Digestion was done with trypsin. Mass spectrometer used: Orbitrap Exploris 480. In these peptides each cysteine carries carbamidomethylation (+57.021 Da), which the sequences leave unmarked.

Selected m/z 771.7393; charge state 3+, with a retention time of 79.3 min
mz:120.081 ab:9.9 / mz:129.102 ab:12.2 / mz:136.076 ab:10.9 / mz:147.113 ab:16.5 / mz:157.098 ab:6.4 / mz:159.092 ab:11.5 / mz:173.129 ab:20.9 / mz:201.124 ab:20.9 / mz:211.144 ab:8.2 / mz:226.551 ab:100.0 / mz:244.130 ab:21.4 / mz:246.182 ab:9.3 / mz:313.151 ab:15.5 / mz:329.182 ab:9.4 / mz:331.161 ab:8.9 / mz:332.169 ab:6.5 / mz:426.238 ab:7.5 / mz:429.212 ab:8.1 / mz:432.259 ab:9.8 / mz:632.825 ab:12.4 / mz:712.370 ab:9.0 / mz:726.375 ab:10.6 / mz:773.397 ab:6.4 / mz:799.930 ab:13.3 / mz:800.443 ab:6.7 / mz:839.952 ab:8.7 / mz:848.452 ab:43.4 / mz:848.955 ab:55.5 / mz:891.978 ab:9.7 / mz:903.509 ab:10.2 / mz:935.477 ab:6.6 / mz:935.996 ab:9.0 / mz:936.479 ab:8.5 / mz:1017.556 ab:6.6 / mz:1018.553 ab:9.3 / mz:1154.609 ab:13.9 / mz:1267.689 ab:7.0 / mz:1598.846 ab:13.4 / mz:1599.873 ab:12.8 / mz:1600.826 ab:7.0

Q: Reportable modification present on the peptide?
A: Negative.

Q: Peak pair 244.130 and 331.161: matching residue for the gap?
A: The residue matching the gap of 87.031 is serine (S), residue mass 87.032.

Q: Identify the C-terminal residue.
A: K, lysine.

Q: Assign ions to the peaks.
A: {"120.081": "imm. F", "129.102": "y1-H2O", "136.076": "imm. Y", "147.113": "y1", "157.098": "int GV", "159.092": "imm. W", "173.129": "int SL-CO", "201.124": "int SL", "211.144": "int PL", "244.130": "b3", "246.182": "y2", "313.151": "b4-H2O", "331.161": "b4", "426.238": "b5-H2O", "429.212": "int PPYA", "432.259": "y3", "799.930": "y14++", "839.952": "y15-NH3++", "848.452": "y15++", "848.955": "y15++ isotope", "891.978": "y16++", "903.509": "y8", "935.477": "y17++", "1017.556": "y9", "1154.609": "y10", "1267.689": "y11", "1598.846": "y14"}

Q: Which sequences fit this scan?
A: SGVSLSSPPYAIHNGFGPLWVK - 99%

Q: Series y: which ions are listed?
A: y1, y2, y3, y8, y9, y10, y11, y14, y15, y16 and y17.

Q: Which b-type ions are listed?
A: b3 and b4.

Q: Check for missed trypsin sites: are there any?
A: No.

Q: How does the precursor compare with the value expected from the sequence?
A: We calculate m/z 771.7391, so the error is +0.3 ppm.